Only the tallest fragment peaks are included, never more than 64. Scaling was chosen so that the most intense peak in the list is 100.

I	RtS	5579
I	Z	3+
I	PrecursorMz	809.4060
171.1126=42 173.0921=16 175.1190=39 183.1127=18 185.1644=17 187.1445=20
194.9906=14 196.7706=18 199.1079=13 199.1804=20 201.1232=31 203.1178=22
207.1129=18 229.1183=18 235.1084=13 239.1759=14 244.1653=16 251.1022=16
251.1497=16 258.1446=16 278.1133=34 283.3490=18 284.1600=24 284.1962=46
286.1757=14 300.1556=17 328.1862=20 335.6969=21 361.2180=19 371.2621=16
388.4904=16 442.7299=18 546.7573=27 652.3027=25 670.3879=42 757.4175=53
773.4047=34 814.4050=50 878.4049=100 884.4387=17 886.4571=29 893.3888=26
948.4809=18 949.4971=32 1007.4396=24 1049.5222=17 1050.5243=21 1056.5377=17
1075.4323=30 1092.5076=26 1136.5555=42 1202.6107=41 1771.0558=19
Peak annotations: 175.1190: y1 +R, 670.3879: y6, 335.6969: y6++, 757.4175: y7 +S, 886.4571: y8 +E, 1049.5222: y9 +Y, 1136.5555: y10 +S, 1092.5076: b9, 546.7573: b9++, 286.1757: int VVS, 300.1556: int GEI, 1050.5243: y9 13C
Leading candidate: DSPLEHHLYVVSYESPGEIVR (prob. 90%)
Calculated mass: 2425.1914 Da
Mass error: +2.0 ppm
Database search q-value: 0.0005
From protein: dipeptidyl-peptidase IV (LOC127350221, A0A8C4NW34)
Protein positions: 576-596
Residues whose order the peaks leave open: D1-Y9, P16-V20

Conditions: Source organism: Dicentrarchus labrax. Experimental condition: material: liver; time: 85 days of feeding. Digest: trypsin. Which instrument? Q Exactive.